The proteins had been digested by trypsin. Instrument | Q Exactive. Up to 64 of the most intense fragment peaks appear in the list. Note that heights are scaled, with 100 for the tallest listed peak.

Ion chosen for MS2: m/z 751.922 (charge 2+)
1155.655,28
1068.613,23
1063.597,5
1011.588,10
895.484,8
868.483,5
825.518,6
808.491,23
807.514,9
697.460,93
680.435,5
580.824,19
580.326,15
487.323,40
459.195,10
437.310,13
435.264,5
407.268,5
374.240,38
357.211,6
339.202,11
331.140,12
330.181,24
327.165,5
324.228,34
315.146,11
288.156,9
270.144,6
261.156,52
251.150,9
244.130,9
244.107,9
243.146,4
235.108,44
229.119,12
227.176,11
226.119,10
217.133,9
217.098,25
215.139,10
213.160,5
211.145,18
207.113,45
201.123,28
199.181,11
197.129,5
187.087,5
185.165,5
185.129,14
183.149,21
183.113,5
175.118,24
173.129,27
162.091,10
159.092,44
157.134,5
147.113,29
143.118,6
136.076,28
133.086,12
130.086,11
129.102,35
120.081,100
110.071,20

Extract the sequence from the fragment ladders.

Converting the precursor at m/z 751.922 (2+) to neutral mass gives 1501.829 Da.

y series read C-terminus first; origin at water plus a proton (19.018):
y1 147.113: +128.095 = K
y2 261.156: +114.043 = N
y3 374.240: +113.084 = L/I
y4 487.323: +113.083 = L/I
y6 697.460: +210.137 = possibly L/I + P
y7 825.518: +128.058 = Q
y8 1011.588: +186.070 = W
y9 1068.613: +57.025 = G
y10 1155.655: +87.042 = S
MH+ minus the last y ion: 347.18 = an open gap

Sequence with mass gaps: (347.18 Da)SGWQ(210.137 Da)LLNK. Each L may be isoleucine.

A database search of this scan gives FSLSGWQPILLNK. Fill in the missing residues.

- FSL: calculated 347.185, observed 347.18
- PI: calculated 210.137, observed 210.137
Its calculated mass is 1501.829 Da, and the precursor gives 1501.829.

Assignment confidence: secure
Fragment annotation:
120.081 → Imm-F
129.102 → y1-H2O
130.086 → y1-NH3
147.113 → y1
159.092 → Imm-W
173.129 → internal SL-CO
183.113 → internal SL-H2O
183.149 → internal PI-CO
199.181 → internal IL-CO
201.123 → internal SL
207.113 → a2
211.145 → internal PI
217.098 → b2-H2O
226.119 → internal QP
227.176 → internal IL
235.108 → b2
243.146 → y2-H2O
244.107 → internal GW
244.130 → y2-NH3
261.156 → y2
270.144 → internal SLS-H2O
288.156 → internal SLS
315.146 → internal WQ
324.228 → internal PIL
330.181 → b3-H2O
331.140 → internal SGW
339.202 → internal QPI
357.211 → y3-NH3
374.240 → y3
437.310 → internal PILL
459.195 → internal SGWQ
487.323 → y4
680.435 → y6-NH3
697.460 → y6
808.491 → y7-NH3
825.518 → y7
1011.588 → y8
1068.613 → y9
1155.655 → y10